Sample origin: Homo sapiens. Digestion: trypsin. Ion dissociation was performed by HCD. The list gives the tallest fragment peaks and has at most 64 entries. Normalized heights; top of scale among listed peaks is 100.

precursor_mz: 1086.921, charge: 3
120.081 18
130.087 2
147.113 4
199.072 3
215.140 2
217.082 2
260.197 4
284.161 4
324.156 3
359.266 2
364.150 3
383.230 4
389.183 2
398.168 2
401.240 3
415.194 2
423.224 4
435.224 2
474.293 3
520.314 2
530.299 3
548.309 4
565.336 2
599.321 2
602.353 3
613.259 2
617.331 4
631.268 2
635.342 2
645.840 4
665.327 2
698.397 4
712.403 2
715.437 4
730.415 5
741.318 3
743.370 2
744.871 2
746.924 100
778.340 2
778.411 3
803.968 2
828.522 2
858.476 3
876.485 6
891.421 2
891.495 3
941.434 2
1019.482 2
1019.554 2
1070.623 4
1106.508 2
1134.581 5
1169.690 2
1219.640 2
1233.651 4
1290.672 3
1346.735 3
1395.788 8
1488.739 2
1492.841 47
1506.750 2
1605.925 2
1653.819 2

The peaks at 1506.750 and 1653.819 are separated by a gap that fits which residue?
The observed gap, 147.069, agrees with the residue mass of phenylalanine (F), 147.068.

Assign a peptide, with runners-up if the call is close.
ITSVFSLQSQQASEFLPPEVNQLLQDVLK
Estimated probability: 99%

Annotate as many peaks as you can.
y1 147.113, y2 260.197, y3 359.266, y4 474.293, y5 602.353, y6 715.437, y7 828.522, y9 1070.623, y10 1169.690, y12 1395.788, y12++ 698.397, y13 1492.841, y13++ 746.924, y14 1605.925, b2 215.140, b4 401.240, b5 548.309, b6 635.342, b8 876.485, b11 1219.640, b12 1290.672, b14 1506.750, b15 1653.819, y1-NH3 130.087, b3-H2O 284.161, b4-H2O 383.230, b5-H2O 530.299, b6-H2O 617.331, b7-H2O 730.415, b8-H2O 858.476, b14-H2O 1488.739, a5 520.314, int. SE-H2O 199.072, int. SE 217.082, int. PPE 324.156, int. SEF 364.150, int. SQQA 415.194, int. PPEV 423.224, int. TSVF 435.224, int. PPEVNQ 665.327, F immonium 120.081

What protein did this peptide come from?
Zinc finger protein 518A (ZNF518A, Q6AHZ1), residues 764 to 792.